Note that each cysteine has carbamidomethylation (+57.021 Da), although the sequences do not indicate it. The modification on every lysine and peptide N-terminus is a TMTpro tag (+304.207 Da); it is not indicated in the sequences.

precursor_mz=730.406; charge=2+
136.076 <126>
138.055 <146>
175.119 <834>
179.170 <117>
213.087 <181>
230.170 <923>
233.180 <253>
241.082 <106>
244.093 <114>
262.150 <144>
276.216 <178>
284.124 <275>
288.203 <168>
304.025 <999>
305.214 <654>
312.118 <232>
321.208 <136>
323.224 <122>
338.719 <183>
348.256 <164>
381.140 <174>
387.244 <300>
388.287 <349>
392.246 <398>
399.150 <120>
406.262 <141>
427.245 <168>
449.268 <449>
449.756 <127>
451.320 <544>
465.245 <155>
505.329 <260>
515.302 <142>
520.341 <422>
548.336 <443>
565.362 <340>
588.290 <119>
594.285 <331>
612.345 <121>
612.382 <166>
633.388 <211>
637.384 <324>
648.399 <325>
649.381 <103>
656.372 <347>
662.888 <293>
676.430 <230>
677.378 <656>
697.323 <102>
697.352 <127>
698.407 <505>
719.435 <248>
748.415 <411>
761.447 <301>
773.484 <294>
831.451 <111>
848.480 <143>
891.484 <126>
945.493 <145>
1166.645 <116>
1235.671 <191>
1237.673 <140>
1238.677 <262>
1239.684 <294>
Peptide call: SGVEAM[+15.9949]NK [99%]
Mods: oxidation on M6 | Monoisotopic mass: 1458.7998 Da | Bond coverage: 7 of 7 | Protein's organism: Rattus norvegicus | Order not shown by the fragments: none
Peak annotations:
136.076 <126> = unassigned
138.055 <146> = unassigned
175.119 <834> = unassigned
179.170 <117> = unassigned
213.087 <181> = unassigned
230.170 <923> = unassigned
233.180 <253> = unassigned
241.082 <106> = unassigned
244.093 <114> = unassigned
262.150 <144> = unassigned
276.216 <178> = unassigned
284.124 <275> = unassigned
288.203 <168> = unassigned
304.025 <999> = unassigned
305.214 <654> = whole tag
312.118 <232> = unassigned
321.208 <136> = unassigned
323.224 <122> = unassigned
338.719 <183> = unassigned
348.256 <164> = unassigned
381.140 <174> = unassigned
387.244 <300> = unassigned
388.287 <349> = unassigned
392.246 <398> = b1
399.150 <120> = unassigned
406.262 <141> = unassigned
427.245 <168> = unassigned
449.268 <449> = b2
449.756 <127> = unassigned
451.320 <544> = y1
465.245 <155> = unassigned
505.329 <260> = unassigned
515.302 <142> = unassigned
520.341 <422> = a3
548.336 <443> = b3
565.362 <340> = y2
588.290 <119> = unassigned
594.285 <331> = unassigned
612.345 <121> = unassigned
612.382 <166> = unassigned
633.388 <211> = unassigned
637.384 <324> = unassigned
648.399 <325> = y3-CH4SO
649.381 <103> = a4
656.372 <347> = unassigned
662.888 <293> = unassigned
676.430 <230> = unassigned
677.378 <656> = b4
697.323 <102> = unassigned
697.352 <127> = unassigned
698.407 <505> = parent-CH4SO(2+)
719.435 <248> = y4-CH4SO
748.415 <411> = b5
761.447 <301> = unassigned
773.484 <294> = unassigned
831.451 <111> = b6-CH4SO
848.480 <143> = y5-CH4SO
891.484 <126> = unassigned
945.493 <145> = b7-CH4SO
1166.645 <116> = unassigned
1235.671 <191> = unassigned
1237.673 <140> = unassigned
1238.677 <262> = unassigned
1239.684 <294> = unassigned

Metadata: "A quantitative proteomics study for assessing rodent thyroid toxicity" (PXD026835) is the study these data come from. Sample: Rattus norvegicus. The proteins underwent trypsin digestion. Instrument: Q Exactive HF, HCD.